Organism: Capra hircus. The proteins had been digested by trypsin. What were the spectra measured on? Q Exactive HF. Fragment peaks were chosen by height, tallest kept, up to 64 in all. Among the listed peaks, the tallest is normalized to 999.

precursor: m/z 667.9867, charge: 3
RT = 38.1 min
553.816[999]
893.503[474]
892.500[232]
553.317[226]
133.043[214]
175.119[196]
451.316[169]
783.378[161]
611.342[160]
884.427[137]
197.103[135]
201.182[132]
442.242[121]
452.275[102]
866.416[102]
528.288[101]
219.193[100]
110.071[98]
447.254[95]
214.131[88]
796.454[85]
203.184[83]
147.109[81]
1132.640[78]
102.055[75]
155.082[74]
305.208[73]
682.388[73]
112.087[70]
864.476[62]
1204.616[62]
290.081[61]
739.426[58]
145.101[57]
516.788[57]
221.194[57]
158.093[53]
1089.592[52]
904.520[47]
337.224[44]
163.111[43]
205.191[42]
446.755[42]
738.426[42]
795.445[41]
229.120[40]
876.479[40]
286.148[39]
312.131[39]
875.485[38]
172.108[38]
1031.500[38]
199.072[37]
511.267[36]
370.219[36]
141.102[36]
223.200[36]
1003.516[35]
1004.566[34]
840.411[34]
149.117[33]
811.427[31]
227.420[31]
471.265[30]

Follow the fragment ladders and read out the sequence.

Given a precursor m/z of 667.9867 and a charge of 3+, the neutral mass equals 2000.938 Da.

y ladder as read from the C-terminus, with water plus a proton (19.018) as the base:
y1 451.316: +432.298 = K(+304.21)
y2 611.342: +160.026 = C(+57.02)
y3 682.388: +71.046 = A
y4 811.427: +129.039 = E
Intact peptide (MH+) less the final y ion: 1190.52 = residues not identified by this step

b-ion ladder, read starting at the N-terminus, from a single proton (1.007):
b1 452.275: +451.268 = F with the terminal +304.21
b 783.378: +331.103 = residues not identified by this step
b 884.427: +101.049 = T
b 1031.500: +147.073 = F

The complement of y 811.427 lies 160.03 from b 1031.500: C(+57.02)

Result: (+304.21)-F<331.103>TFC(+57.02)EAC(+57.02)K(+304.21), incomplete where a mass is shown.

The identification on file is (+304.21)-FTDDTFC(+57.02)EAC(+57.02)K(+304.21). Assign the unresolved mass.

The gap of 331.103 is TDD, calculated 331.102.
The whole peptide comes to 2000.943 Da, against 2000.938 measured.

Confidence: secure, 99%
Fragment ions: 133.043: immonium C(cam), 451.316: y1, 783.378: b4, 611.342: y2, 884.427: b5, 452.275: b1, 866.416: b5-H2O, 102.055: immonium E, 682.388: y3, 1031.500: b6, 811.427: y4